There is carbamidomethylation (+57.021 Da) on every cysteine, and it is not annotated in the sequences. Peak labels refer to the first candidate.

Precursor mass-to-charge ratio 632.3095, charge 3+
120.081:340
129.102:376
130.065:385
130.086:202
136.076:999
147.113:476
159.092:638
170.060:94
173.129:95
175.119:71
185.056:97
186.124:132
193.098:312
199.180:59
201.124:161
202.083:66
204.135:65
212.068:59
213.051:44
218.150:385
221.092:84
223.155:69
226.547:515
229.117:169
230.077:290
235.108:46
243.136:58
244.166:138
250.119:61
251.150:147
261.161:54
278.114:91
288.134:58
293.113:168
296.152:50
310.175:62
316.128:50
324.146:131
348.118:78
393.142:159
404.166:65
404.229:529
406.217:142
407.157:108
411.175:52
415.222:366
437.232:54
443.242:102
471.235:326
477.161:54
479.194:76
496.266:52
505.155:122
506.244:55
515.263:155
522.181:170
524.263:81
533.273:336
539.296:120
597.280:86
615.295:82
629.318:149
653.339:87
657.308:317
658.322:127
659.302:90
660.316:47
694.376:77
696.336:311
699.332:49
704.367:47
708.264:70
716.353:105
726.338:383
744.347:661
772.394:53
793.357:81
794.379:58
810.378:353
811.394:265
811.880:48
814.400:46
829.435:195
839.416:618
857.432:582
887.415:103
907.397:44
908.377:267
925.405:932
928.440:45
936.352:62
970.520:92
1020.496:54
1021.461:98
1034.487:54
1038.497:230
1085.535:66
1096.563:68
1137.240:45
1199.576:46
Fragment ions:
- y1 +K, 147.113
- y2 +A, 218.150
- y3 +W, 404.229
- y4 +E, 533.273
- y5 +Y, 696.336
- y6 +N, 810.378
- y7 +D, 925.405
- y8 +I, 1038.497
- b2 +GY, 221.092
- b4 +LH, 471.235
- b5 +W, 657.308
- b6 +S, 744.347
- b7 +I, 857.432
- b8 +I, 970.520
- b9 +D, 1085.535
- b10 +N, 1199.576
- y1-H2O, 129.102
- y1-NH3, 130.086
- y2-NH3, 201.124
- y4-H2O, 515.263
- y6-NH3, 793.357
- y7-H2O, 907.397
- y7-NH3, 908.377
- y8-NH3, 1021.461
- b6-H2O, 726.338
- b7-H2O, 839.416
- a2, 193.098
- a4, 443.242
- a5, 629.318
- a6, 716.353
- a7, 829.435
- int(DN-CO), 202.083
- int(LH-CO), 223.155
- int(ID), 229.117
- int(DN), 230.077
- int(NY-CO), 250.119
- int(LH), 251.150
- int(NY), 278.114
- int(EW-CO), 288.134
- int(YE), 293.113
- int(HW-CO), 296.152
- int(EW), 316.128
- int(HW), 324.146
- int(DNY), 393.142
- int(NYE), 407.157
- int(HWS), 411.175
- int(LHW), 437.232
- int(YEW), 479.194
- int(DNYE), 522.181
- int(LHWS), 524.263
- immonium Y, 136.076
- immonium W, 159.092
Proposed sequence: GYLHWSIIDNYEWAK - near certain, 99%
Chemical formula: C91H123N21O24
Calculated mass: 1893.9050 Da
Precursor mass error: +0.9 ppm
Intensity explained: 72%
Bond coverage: 12 of 14
Protein match: Beta-glucosidase/6-phospho-beta-glucosidase/beta-galactosidase (Ferpe_1843, H9UEF1)
Residues: 401-415
Organism: Fervidobacterium pennivorans
Neutral mass: 1893.907 Da
Residues the ladder does not order: G1-Y2, L3-H4

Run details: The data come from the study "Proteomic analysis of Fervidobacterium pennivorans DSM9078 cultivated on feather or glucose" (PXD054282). The specimen is from Fervidobacterium pennivorans DSM 9078. Sample details: strain: DSM 9078; genome: CP003260. Enzymatic digestion was performed using trypsin. Run on Orbitrap Exploris 480.